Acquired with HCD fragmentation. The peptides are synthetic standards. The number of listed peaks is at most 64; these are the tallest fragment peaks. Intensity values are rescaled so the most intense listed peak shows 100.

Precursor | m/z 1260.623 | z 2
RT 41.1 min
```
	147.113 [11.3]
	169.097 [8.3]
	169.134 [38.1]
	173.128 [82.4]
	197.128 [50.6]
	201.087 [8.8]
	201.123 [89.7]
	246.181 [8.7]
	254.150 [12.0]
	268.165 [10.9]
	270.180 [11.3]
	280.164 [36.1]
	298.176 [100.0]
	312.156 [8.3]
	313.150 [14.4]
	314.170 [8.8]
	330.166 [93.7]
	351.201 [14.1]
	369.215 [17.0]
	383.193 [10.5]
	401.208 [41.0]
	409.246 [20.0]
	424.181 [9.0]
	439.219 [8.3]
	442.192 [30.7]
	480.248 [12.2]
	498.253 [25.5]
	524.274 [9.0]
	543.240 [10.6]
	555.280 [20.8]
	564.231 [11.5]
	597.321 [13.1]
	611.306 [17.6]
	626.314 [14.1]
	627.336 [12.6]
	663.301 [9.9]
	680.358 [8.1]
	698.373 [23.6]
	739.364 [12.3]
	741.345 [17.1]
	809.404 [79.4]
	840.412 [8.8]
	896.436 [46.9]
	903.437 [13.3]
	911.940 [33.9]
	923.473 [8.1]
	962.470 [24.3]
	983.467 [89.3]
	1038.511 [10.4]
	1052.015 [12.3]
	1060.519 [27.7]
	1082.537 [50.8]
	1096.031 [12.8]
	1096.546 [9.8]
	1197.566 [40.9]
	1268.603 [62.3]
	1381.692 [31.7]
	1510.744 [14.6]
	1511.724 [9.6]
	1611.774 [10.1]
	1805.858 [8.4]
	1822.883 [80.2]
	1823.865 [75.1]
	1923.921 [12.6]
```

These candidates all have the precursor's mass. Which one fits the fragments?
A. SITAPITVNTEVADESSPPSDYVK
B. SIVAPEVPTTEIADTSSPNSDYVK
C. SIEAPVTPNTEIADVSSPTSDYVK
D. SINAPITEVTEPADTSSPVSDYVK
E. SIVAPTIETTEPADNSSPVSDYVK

C, namely SIEAPVTPNTEIADVSSPTSDYVK.

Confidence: 99%
Annotated peaks: y1+ = 147.113 | internal-AP = 169.097 | internal-PV-CO = 169.134 | a2+ = 173.128 | internal-PV = 197.128 | internal-EA = 201.087 | b2+ = 201.123 | y2+ = 246.181 | internal-APV = 268.165 | internal-PVT-H2O = 280.164 | internal-PVT = 298.176 | b3-H2O+ = 312.156 | internal-TPN = 313.150 | internal-IEA = 314.170 | b3+ = 330.166 | internal-APVT = 369.215 | b4-H2O+ = 383.193 | b4+ = 401.208 | y3+ = 409.246 | internal-PNTE = 442.192 | b5-H2O+ = 480.248 | b5+ = 498.253 | y4+ = 524.274 | internal-PNTEI = 555.280 | internal-PTSDY = 564.231 | b6+ = 597.321 | y5+ = 611.306 | internal-PNTEIA = 626.314 | internal-PTSDYV = 663.301 | b7-H2O+ = 680.358 | b7+ = 698.373 | y7+ = 809.404 | y8+ = 896.436 | y17-NH3++ = 903.437 | y17++ = 911.940 | y18++ = 962.470 | y9+ = 983.467 | y20-NH3++ = 1052.015 | y20++ = 1060.519 | y10+ = 1082.537 | y21++ = 1096.031 | y11+ = 1197.566 | y12+ = 1268.603 | y13+ = 1381.692 | y14+ = 1510.744 | y15+ = 1611.774 | y17-NH3+ = 1805.858 | y17+ = 1822.883 | y18+ = 1923.921